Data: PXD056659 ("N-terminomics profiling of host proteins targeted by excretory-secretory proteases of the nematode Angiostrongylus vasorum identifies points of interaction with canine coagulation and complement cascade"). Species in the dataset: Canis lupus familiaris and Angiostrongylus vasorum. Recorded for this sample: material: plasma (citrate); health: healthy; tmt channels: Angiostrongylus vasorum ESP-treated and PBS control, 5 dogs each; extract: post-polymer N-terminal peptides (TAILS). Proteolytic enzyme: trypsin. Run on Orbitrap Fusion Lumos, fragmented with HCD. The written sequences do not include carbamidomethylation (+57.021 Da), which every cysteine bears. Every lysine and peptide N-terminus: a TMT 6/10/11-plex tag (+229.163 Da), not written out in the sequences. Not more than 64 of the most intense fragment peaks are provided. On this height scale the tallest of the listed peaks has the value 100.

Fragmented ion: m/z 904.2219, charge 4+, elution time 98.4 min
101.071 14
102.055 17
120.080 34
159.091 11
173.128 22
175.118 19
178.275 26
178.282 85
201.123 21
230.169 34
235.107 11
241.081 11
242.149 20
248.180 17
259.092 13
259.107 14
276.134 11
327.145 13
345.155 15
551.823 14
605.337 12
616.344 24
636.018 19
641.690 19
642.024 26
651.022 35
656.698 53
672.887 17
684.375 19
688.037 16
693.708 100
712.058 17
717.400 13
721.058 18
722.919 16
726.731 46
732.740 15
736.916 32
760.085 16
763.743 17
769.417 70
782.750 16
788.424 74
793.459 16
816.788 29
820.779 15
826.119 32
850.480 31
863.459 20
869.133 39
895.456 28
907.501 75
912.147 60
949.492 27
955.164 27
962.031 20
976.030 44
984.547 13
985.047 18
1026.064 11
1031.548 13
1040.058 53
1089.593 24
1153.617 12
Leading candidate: SGFKSHELQLNNHQVQGLEEELQFSLGS
Probability: 0.99
Alternatives: none in contention
PTMs: only the fixed ones
Calculated monoisotopic mass: 3612.8578 Da
Precursor mass error: +0.2 ppm
Share of listed intensity explained: 62%
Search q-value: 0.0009
Precursor neutral mass: 3612.858 Da
Peptide ends: one end was not made by the enzyme
Stretches of unproven order: S1-H6, L22-S28
Fragment ions: {"imm. Q": 101.071, "imm. E": 102.055, "imm. F": 120.080, "SL-CO internal": 173.128, "SL internal": 201.123, "cleaved tag": 230.169, "FS internal": 235.107, "EE-H2O internal": 241.081, "LQ internal": 242.149, "EE internal": 259.092, "QF internal": 276.134, "b6 2+": 551.823, "b12 3+": 605.337, "b7 2+": 616.344, "b13 3+": 651.022, "b8 2+": 672.887, "b14 3+": 693.708, "b15 3+": 726.731, "b9 2+": 736.916, "b16 3+": 769.417, "b17 3+": 788.424, "b10 2+": 793.459, "b18 3+": 826.119, "b11 2+": 850.480, "b19 3+": 869.133, "b12 2+": 907.501, "b20 3+": 912.147, "b21 3+": 955.164, "b13 2+": 976.030, "b14-NH3 2+": 1031.548, "b14 2+": 1040.058, "b15 2+": 1089.593, "b16 2+": 1153.617}